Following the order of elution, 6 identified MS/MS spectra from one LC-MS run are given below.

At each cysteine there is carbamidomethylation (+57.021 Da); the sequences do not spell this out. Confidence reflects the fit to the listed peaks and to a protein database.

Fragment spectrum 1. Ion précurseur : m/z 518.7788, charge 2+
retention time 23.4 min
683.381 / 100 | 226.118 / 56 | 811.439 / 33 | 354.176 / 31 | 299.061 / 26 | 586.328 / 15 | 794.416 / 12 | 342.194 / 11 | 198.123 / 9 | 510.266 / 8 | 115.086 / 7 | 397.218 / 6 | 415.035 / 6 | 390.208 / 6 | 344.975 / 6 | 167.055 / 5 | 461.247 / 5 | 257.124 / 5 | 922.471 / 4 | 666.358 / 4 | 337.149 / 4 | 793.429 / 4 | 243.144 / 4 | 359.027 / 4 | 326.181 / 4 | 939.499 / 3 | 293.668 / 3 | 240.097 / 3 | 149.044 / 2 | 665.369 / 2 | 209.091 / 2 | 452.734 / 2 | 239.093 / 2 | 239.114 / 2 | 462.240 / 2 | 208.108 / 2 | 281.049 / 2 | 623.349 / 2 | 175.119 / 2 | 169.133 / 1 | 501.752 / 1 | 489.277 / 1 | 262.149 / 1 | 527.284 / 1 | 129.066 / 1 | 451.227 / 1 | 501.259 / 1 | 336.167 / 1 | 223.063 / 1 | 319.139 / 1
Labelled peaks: 683.38 = y7, 226.12 = b2, 811.44 = y8, 354.18 = b3, 586.33 = y6, 794.42 = y8-NH3, 342.19 = y7(2+), 198.12 = a2, 510.27 = precursor-NH3(2+), 397.22 = y8-H2O(2+), 390.21 = y4, 461.25 = y9-H2O(2+), 257.12 = internal QQ, 922.47 = y9-NH3, 666.36 = y7-NH3, 337.15 = b3-NH3, 793.43 = y8-H2O, 326.18 = a3, 939.50 = y9, 293.67 = y6(2+), 665.37 = y7-H2O, 209.09 = b2-NH3, 208.11 = b2-H2O, 175.12 = y1, 489.28 = y5, 262.15 = y2, 129.07 = internal GA, 451.23 = b4, 336.17 = b3-H2O
Best match: PQQPPVGASR [0.99]
Mods: none; From protein: von Willebrand factor C and EGF domain-containing protein (VWCE, Q96DN2)

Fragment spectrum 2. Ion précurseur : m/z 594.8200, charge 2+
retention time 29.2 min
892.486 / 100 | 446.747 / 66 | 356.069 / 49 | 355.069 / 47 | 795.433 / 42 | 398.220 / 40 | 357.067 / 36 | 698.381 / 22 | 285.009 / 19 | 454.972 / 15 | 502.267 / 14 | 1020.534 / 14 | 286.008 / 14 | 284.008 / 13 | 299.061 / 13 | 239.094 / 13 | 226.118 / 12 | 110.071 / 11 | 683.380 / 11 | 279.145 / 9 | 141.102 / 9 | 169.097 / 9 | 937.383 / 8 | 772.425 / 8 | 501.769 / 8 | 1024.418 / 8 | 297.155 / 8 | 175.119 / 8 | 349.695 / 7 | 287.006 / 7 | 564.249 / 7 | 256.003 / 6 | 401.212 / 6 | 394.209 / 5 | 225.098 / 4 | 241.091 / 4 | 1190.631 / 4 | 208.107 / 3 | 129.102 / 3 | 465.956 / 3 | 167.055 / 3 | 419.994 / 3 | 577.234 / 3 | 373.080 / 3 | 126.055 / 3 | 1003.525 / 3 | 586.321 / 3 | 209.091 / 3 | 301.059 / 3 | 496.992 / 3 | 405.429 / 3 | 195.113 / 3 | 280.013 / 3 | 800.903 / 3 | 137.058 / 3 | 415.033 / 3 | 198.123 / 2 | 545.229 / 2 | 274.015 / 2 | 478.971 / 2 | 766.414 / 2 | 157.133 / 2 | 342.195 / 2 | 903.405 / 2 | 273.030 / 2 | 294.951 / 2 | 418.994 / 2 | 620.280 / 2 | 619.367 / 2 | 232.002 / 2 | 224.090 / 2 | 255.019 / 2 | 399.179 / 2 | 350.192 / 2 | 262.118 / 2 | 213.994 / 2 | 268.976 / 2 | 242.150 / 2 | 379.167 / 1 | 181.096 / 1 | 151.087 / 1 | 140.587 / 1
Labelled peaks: 892.49 = y8, 446.75 = y8(2+), 795.43 = y7, 398.22 = y7(2+), 698.38 = y6, 226.12 = internal PQ, 279.15 = b3-H2O, 141.10 = a2, 169.10 = b2, 501.77 = y9-H2O(2+), 297.16 = b3, 175.12 = y1, 349.70 = y6(2+), 401.21 = y3, 394.21 = b4, 1003.53 = y9-NH3, 195.11 = internal PP, 198.12 = internal PQ-CO, 151.09 = b2-H2O
Best match: APQPPPVTPER [0.99]
Mods: none; From protein: von Willebrand factor C and EGF domain-containing protein (VWCE, Q96DN2)

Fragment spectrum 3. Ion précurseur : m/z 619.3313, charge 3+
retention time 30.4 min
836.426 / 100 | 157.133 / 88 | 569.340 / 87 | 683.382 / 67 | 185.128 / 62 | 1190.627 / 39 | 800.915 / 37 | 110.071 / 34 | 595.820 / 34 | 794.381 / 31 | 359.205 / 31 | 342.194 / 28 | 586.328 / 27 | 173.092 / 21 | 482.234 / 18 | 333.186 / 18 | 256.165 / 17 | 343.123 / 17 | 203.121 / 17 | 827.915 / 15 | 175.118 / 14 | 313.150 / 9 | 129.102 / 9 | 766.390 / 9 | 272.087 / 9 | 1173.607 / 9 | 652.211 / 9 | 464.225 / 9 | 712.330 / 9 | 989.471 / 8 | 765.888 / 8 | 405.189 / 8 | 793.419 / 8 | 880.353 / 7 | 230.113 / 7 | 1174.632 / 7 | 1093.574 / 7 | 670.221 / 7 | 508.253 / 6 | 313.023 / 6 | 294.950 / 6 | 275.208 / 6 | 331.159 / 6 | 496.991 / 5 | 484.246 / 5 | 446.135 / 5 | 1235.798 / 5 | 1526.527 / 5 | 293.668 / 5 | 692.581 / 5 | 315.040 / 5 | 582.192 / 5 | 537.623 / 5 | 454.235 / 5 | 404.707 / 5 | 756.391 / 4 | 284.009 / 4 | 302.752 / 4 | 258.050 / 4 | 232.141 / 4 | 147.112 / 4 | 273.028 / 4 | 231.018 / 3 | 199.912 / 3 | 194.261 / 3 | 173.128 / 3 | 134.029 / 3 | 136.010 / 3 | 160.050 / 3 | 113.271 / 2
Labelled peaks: 836.43 = y17(2+), 157.13 = a2, 683.38 = y7, 185.13 = b2, 1190.63 = y12, 800.92 = y16(2+), 110.07 = H immonium, 595.82 = y12(2+), 342.19 = y7(2+), 586.33 = y6, 173.09 = internal AT, 333.19 = y3, 256.17 = b3, 827.92 = y17-NH3(2+), 175.12 = y1, 1173.61 = b12, 793.42 = y8-H2O, 1093.57 = y11, 508.25 = internal PGPQQ, 293.67 = y6(2+), 756.39 = y15-H2O(2+)
Best match: ALAATTHPGPQQPPVGASR [0.90]
Mods: none; From protein: von Willebrand factor C and EGF domain-containing protein (VWCE, Q96DN2)

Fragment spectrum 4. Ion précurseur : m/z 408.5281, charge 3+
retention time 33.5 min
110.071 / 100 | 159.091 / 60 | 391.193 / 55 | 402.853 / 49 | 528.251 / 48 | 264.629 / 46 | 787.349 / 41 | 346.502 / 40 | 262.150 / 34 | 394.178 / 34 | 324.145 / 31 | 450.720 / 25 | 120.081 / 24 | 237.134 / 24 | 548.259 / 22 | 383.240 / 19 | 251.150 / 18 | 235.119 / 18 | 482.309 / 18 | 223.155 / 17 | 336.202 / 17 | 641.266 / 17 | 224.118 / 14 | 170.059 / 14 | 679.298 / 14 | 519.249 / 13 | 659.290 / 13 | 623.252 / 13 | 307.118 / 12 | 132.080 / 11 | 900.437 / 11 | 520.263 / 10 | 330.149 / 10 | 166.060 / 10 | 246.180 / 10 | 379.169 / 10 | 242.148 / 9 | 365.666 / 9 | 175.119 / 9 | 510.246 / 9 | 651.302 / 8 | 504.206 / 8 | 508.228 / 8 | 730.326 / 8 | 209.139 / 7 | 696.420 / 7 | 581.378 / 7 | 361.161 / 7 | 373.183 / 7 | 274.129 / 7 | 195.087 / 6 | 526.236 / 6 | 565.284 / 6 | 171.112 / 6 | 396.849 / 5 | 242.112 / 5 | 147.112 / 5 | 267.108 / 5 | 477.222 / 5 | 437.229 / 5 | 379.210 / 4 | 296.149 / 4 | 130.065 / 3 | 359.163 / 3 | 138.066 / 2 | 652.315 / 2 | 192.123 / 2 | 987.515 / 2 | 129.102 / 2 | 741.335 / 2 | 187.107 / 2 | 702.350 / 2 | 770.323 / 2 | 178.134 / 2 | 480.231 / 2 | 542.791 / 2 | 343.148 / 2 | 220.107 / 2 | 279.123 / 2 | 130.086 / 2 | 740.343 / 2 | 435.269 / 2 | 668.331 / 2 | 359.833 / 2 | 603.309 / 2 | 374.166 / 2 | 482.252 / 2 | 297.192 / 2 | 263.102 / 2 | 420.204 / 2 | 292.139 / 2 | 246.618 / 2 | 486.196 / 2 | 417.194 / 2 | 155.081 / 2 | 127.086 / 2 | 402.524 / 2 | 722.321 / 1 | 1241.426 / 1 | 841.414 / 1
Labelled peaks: 110.07 = H immonium, 159.09 = W immonium, 391.19 = y3, 402.85 = precursor-NH3(3+), 528.25 = y4, 264.63 = y4(2+), 787.35 = y7, 346.50 = y9(3+), 262.15 = y2, 394.18 = y7(2+), 324.15 = b2, 450.72 = y8(2+), 251.15 = internal HL, 223.16 = internal HL-CO, 519.25 = y9(2+), 659.29 = y5, 900.44 = y8, 330.15 = y5(2+), 242.15 = internal LGA, 365.67 = y6(2+), 175.12 = y1, 510.25 = y4-H2O, 730.33 = y6, 373.18 = y3-H2O, 565.28 = b5, 171.11 = internal LG, 267.11 = internal HE, 437.23 = b3, 379.21 = internal HLGA, 296.15 = a2, 770.32 = y7-NH3, 374.17 = y3-NH3, 417.19 = b7(2+), 402.52 = precursor-H2O(3+)
Best match: WHLGAMHESR [0.99]
Mods: none; From protein: von Willebrand factor C and EGF domain-containing protein (VWCE, Q96DN2)

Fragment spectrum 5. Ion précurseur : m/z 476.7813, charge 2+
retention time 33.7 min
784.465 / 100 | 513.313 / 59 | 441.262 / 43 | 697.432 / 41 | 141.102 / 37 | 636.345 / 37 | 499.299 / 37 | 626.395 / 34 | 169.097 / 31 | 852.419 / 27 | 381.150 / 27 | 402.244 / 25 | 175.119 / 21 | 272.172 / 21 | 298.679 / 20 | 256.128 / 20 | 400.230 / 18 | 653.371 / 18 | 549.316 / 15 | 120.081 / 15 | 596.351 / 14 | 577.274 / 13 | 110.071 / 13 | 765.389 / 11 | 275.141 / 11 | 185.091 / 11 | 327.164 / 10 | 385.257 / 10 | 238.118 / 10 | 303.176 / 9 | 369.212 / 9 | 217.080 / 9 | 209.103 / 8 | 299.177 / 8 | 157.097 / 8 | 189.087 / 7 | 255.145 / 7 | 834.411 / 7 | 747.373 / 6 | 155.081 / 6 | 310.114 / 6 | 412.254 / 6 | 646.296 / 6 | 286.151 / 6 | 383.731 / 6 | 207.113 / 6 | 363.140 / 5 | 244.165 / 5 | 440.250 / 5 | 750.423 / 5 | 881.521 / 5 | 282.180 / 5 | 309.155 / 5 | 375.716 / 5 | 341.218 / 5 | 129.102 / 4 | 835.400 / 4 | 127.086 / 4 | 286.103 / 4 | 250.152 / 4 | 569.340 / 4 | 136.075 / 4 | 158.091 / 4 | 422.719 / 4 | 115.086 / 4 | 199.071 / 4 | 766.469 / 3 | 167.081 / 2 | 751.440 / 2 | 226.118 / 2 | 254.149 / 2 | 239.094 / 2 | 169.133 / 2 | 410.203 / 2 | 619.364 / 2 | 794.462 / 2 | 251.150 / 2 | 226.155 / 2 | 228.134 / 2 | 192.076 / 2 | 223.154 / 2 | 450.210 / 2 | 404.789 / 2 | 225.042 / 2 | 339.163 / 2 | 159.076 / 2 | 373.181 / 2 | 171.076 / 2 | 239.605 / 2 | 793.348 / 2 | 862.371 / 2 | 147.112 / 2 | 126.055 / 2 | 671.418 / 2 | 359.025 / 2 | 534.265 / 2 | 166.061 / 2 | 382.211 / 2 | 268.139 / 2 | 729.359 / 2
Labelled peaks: 784.47 = y7, 513.31 = y4, 441.26 = y8(2+), 697.43 = y6, 141.10 = a2, 626.40 = y5, 169.10 = b2, 175.12 = y1, 272.17 = y2, 256.13 = b3, 400.23 = y3, 185.09 = internal PS, 327.16 = b4, 238.12 = b3-H2O, 369.21 = internal PSAI, 157.10 = internal PS-CO, 255.15 = y2-NH3, 412.25 = a5, 383.73 = y7-H2O(2+), 440.25 = b5, 881.52 = y8, 309.16 = b4-H2O, 158.09 = y1-NH3, 167.08 = internal PS-H2O, 226.12 = internal QP, 228.13 = a3, 159.08 = internal SA
Best match: APSAILQPR [0.99]
Mods: none; From protein: von Willebrand factor C and EGF domain-containing protein (VWCE, Q96DN2)
Another precursor seems to contribute: AHGDPVSESFVQR, charge 3, m/z 476.90; its peaks: 209.10 = b2, 303.18 = y2, 381.15 = b4, 402.24 = y3, 549.32 = y4, 577.27 = b6, 636.35 = y5, 765.39 = y6, 793.35 = b8, 852.42 = y7

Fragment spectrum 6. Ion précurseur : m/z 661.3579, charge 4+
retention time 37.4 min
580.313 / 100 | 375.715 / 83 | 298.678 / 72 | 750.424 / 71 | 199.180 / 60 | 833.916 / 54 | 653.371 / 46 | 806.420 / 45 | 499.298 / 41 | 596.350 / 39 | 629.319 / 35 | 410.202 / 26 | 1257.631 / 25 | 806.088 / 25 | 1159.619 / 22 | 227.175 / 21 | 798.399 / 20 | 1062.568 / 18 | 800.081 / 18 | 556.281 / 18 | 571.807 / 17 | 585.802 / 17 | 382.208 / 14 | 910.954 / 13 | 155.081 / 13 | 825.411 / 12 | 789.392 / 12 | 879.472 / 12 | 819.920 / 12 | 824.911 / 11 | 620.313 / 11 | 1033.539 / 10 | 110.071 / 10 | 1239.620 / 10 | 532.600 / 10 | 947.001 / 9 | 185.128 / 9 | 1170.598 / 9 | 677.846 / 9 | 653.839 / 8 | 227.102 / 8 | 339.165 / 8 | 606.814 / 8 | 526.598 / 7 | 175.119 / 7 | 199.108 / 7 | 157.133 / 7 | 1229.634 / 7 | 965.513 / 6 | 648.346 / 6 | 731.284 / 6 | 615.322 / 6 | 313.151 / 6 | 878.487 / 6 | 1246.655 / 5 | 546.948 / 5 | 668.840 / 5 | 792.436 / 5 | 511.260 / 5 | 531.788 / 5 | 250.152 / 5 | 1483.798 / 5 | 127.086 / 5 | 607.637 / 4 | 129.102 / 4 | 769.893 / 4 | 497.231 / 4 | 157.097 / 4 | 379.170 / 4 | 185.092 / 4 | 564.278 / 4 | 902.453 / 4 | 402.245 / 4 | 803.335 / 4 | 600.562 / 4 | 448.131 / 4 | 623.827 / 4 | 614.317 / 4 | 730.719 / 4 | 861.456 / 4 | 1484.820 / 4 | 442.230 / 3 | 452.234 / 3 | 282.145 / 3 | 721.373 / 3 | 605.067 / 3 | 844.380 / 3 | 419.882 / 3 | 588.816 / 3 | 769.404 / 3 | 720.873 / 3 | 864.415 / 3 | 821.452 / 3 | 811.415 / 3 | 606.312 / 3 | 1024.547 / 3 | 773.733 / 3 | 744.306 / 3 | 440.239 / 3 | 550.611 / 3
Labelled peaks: 580.31 = y13(2+), 375.72 = y8(2+), 298.68 = y6(2+), 750.42 = y8, 199.18 = a2, 653.37 = y7, 806.42 = y26(3+)+i, 499.30 = y5, 596.35 = y6, 410.20 = internal PPSGA, 806.09 = y26(3+), 1159.62 = y13, 227.18 = b2, 1062.57 = y12, 155.08 = internal PG, 110.07 = H immonium, 947.00 = b20(2+), 185.13 = internal AL, 227.10 = internal PE, 339.17 = internal PPSG, 175.12 = y1, 199.11 = internal PE-CO, 157.13 = internal AL-CO, 1229.63 = y14-NH3, 965.51 = y11, 615.32 = y14-NH3(2+), 313.15 = internal PSGA, 878.49 = y10, 1246.66 = y14, 511.26 = internal PEAGR, 531.79 = y12(2+), 250.15 = y5(2+), 1483.80 = b15, 127.09 = internal PG-CO, 129.10 = internal GV-CO, 157.10 = internal GV, 379.17 = internal SPGH, 185.09 = internal SP, 402.25 = y4, 623.83 = y14(2+), 730.72 = y24(3+), 861.46 = y10-NH3, 282.15 = internal SPP, 721.37 = y16(2+)+i, 720.87 = y16(2+), 773.73 = y25(3+)
Best match: LLPEAGRPALSPGHSPPSGAPGPPAGVR [0.99]
Mods: none; From protein: von Willebrand factor C and EGF domain-containing protein (VWCE, Q96DN2)

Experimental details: The sample was sourced from Homo sapiens. Precursors were fragmented using HCD.